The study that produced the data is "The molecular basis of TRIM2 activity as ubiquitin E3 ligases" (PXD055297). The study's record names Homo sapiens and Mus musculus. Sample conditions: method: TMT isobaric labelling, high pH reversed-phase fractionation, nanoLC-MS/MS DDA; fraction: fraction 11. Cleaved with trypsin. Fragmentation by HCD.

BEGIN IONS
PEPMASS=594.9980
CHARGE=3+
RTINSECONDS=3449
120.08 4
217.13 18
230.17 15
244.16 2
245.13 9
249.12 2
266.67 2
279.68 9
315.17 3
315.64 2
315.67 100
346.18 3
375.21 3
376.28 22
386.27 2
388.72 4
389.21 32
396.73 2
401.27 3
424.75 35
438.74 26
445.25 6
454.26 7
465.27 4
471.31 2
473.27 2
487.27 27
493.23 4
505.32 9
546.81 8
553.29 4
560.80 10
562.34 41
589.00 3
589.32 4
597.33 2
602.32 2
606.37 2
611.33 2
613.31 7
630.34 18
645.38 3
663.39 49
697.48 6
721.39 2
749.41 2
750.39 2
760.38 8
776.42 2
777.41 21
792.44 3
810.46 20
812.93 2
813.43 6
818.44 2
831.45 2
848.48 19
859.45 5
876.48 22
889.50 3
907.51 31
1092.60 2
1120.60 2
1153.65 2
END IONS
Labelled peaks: 376.28 -> y1 +K(+229.16), 505.32 -> y2 +E, 562.34 -> y3 +G, 663.39 -> y4 +T, 810.46 -> y5 +F, 907.51 -> y6 +P, 454.26 -> y6++, 1153.65 -> y8 +FV, 386.27 -> b1 +(+229.16)-R, 630.34 -> b3 +ED, 315.67 -> b3++, 777.41 -> b4 +F, 389.21 -> b4++, 876.48 -> b5 +V, 438.74 -> b5++, 487.27 -> b6++ +P, 1120.60 -> b7 +F, 560.80 -> b7++, 611.33 -> b8++ +T, 645.38 -> y4-H2O, 792.44 -> y5-H2O, 396.73 -> y5-H2O++, 889.50 -> y6-H2O, 445.25 -> y6-H2O++, 613.31 -> b3-NH3, 760.38 -> b4-NH3, 859.45 -> b5-NH3, 602.32 -> b8-H2O++, 848.48 -> a5, 1092.60 -> a7, 589.00 -> p-H2O+++, 589.32 -> p-NH3+++, 217.13 -> int(PF-CO), 245.13 -> int(PF), 249.12 -> int(FT), 346.18 -> int(PFT), 120.08 -> F immonium, 230.17 -> whole tag
Interpretation: (+229.16)-REDFVPFTGEK(+229.16) (0.99)
Molecular formula: C76[13C]8H129N17[15N]2O23
Precursor mass error: +0.2 ppm
Share of listed intensity explained: 83%
Bond coverage: 9 of 10
Neutral mass: 1781.972 Da
Specificity: one end was not made by the enzyme
Residues whose order the peaks leave open: E2-D3